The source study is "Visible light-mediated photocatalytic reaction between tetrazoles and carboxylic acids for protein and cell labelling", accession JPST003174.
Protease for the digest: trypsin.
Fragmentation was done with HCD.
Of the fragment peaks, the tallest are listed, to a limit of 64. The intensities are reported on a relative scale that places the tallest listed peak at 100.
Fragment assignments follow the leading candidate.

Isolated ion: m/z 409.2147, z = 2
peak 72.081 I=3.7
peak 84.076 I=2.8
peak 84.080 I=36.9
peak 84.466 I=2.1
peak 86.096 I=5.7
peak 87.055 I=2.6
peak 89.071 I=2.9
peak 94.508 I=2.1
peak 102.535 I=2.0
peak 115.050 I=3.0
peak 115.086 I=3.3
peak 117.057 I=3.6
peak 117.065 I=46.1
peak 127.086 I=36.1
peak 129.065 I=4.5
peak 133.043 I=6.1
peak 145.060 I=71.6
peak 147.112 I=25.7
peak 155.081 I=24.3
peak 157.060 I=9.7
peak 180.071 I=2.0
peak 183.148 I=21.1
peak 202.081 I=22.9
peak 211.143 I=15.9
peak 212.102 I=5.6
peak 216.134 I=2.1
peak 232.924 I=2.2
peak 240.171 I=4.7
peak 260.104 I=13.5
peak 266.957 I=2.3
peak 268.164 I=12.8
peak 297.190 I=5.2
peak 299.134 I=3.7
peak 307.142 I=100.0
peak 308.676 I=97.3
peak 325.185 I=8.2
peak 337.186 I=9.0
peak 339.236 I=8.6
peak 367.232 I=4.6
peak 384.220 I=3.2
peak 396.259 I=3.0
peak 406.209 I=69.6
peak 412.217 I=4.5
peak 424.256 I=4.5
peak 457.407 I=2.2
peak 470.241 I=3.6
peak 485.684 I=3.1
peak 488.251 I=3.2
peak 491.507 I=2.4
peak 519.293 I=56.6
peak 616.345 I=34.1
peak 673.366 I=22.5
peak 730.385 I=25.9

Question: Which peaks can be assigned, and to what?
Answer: y1+ = 147.112, y2+ = 307.142, y3+ = 406.209, y4+ = 519.293, y5+ = 616.345, y5++ = 308.676, y6+ = 673.366, y6++ = 337.186, y7+ = 730.385, b2+ = 145.060, b3+ = 202.081, b4+ = 299.134, b5+ = 412.217, a2+ = 117.065, a5+ = 384.220, internal GG-CO = 87.055, internal GG = 115.050, internal GP-CO = 127.086, internal GP = 155.081, internal PL-CO = 183.148, internal PL = 211.143, internal GGP = 212.102, internal VC[+57.0215] = 260.104, internal GPL = 268.164, internal GGPL = 325.185, internal GPLV = 367.232, internal PLVC[+57.0215] = 470.241, Imm-V = 72.081, Imm-K-NH3 = 84.080, Imm-L/I = 86.096, Imm-C(cam) = 133.043

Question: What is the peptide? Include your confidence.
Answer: SGGPLVC[+57.0215]K
Conf.: confident, 99%
Alternatives: none in contention

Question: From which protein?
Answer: Chymotrypsinogen A (P00766, Bos taurus), residues 195 to 202; it is shared, with other genes numbering 14.

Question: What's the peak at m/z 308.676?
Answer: What appears at m/z 308.676 is y5++, namely the last 5 residues (PLVCK), charge 2+.

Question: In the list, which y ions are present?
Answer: y1, y2, y3, y4, y5, y6 and y7.

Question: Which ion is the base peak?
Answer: m/z 307.142, ion y2+, the last 2 residues (CK), charge 1+.